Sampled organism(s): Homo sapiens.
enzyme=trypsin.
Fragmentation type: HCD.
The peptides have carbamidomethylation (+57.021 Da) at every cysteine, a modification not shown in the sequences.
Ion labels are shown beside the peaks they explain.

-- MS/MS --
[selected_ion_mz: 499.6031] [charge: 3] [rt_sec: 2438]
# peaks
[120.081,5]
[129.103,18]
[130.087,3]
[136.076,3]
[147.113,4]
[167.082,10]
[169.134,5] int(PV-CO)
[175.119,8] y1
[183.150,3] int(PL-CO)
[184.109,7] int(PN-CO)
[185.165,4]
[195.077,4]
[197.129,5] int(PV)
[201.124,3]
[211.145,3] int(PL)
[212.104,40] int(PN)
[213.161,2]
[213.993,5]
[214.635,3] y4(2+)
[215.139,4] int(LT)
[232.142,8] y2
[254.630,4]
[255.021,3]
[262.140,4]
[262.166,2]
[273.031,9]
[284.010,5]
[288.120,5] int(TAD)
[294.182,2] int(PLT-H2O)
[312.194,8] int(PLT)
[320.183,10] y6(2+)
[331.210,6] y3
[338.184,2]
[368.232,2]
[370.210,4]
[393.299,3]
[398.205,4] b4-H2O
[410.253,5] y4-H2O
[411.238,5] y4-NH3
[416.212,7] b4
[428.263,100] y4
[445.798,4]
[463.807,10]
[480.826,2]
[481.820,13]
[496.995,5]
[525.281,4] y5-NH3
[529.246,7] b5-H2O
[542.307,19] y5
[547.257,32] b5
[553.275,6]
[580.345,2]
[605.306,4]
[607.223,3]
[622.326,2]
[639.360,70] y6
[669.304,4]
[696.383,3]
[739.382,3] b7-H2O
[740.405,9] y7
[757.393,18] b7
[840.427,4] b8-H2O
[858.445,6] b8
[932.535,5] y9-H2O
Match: KTADMPLTPNPVGR - very strong, 99%
PTMs: none | Cleavages seen: 9 of 13 | Taxon: Homo sapiens | Observed mass: 1495.787 Da